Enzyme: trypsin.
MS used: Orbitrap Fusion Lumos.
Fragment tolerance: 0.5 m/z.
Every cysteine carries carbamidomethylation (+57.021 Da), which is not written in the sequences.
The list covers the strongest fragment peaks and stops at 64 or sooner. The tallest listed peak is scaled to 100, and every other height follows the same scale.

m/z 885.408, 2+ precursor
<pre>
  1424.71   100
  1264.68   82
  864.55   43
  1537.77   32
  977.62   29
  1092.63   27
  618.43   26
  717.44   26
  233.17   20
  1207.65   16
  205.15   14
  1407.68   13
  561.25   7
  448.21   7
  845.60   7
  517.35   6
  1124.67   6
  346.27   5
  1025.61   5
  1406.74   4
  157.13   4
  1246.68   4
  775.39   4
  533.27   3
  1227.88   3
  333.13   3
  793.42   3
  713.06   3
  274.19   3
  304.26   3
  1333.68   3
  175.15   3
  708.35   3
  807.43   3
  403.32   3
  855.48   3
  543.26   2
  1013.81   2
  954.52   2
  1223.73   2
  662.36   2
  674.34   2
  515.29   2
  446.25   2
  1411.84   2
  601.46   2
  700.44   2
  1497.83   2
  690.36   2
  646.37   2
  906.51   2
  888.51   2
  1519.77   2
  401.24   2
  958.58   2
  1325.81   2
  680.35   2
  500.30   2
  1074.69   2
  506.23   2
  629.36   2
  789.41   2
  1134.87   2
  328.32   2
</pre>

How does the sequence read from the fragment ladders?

From precursor m/z 885.408 and charge 2+, the neutral mass comes to 1768.801 Da.

y series, read from the C-terminus, beginning at water plus a proton (19.018):
y1 175.15: +156.13 = R
y2 304.26: +129.11 = E
y3 403.32: +99.06 = V
y4 517.35: +114.03 = N
y5 618.43: +101.08 = T
y6 717.44: +99.01 = V
y7 864.55: +147.11 = F
y8 977.62: +113.07 = L/I
y9 1092.63: +115.01 = D
y10 1207.65: +115.02 = D
y11 1264.68: +57.03 = G
y12 1424.71: +160.03 = C(+57.02)
y13 1537.77: +113.06 = L/I
From: last y ion; to: whole peptide (MH+); difference: 232.04 = possibly M + T (order not shown)

The b ions, taken from the N-terminus, build up from a proton (1.007):
b2 233.17: +232.16 = possibly M + T (order not shown)
b3 346.27: +113.10 = L/I
b4 506.23: +159.96 = C(+57.02)
b ion 793.42: +287.19 = possibly M + R, or T + W (order not shown)
b ion 906.51: +113.09 = L/I

That gives (232.16 Da)LCGDDLFVTNVER; these steps do not settle the rest. Read L as L or I.

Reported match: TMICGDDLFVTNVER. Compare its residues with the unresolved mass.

- TM: calculated 232.088, observed 232.16
Whole peptide: calculated 1768.812 Da, measured 1768.801.

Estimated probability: 90%
Identified fragments:
y1: 175.15
y2: 304.26
y3: 403.32
y4: 517.35
y5: 618.43
y6: 717.44
y7: 864.55
y8: 977.62
y9: 1092.63
y10: 1207.65
y11: 1264.68
y12: 1424.71
y12(2+): 713.06
y13: 1537.77
b2: 233.17
b3: 346.27
b4: 506.23
b7: 793.42
b8: 906.51
y1-H2O: 157.13
y11-H2O: 1246.68
y12-H2O: 1406.74
y12-NH3: 1407.68
y13-H2O: 1519.77
b7-H2O: 775.39
a2: 205.15
a10: 1124.67